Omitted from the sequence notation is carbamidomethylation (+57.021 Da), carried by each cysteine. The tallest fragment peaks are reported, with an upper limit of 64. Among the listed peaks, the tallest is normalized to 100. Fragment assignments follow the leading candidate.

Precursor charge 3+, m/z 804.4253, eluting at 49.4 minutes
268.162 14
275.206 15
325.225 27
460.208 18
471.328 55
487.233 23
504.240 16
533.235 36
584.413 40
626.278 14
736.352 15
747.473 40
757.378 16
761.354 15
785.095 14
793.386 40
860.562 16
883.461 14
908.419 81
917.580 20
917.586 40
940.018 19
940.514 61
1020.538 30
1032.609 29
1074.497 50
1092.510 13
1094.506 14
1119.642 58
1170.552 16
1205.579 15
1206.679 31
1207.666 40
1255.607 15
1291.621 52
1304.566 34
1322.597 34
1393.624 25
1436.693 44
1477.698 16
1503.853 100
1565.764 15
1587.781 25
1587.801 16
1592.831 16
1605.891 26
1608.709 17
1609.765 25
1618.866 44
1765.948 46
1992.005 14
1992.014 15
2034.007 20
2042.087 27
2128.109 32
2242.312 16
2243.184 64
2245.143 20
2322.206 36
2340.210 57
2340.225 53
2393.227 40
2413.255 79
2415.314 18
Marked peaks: 275.206 [y2] | 325.225 [internal-PVK] | 471.328 [y4] | 533.235 [b5] | 584.413 [y5] | 747.473 [y6] | 793.386 [b7] | 860.562 [y7] | 883.461 [y16++] | 908.419 [b8] | 917.580 [y8] | 940.018 [y17++] | 1032.609 [y9] | 1074.497 [b10-H2O] | 1092.510 [b10] | 1119.642 [y10] | 1205.579 [b11] | 1206.679 [y11] | 1503.853 [y14] | 1618.866 [y15] | 1765.948 [y16] | 2042.087 [y18] | 2243.184 [y20] | 2322.206 [y21-H2O] | 2340.210 [y21]
Proposed peptides:
1. APNSYIFDPSLSSDGLYIPVKK [near certain]
PTMs: none | Molecular formula: C112H171N25O34 | Calculated monoisotopic mass: 2410.2420 Da | Explained intensity: 49% | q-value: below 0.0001 | Residues whose order the peaks leave open: N3-S4, P9-S10, P19-V20

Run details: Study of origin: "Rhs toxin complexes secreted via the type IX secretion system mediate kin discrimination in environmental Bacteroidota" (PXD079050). The analysed material came from Chryseobacterium nematophagum. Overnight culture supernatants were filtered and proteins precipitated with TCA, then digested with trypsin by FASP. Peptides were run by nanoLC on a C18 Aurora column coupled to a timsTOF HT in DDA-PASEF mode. Sample details: material: culture supernatant (secreted proteins); genotype: wild type; time: overnight culture; extract: TCA precipitation. The peptides come from proteins digested with trypsin. Source instrument: timsTOF HT.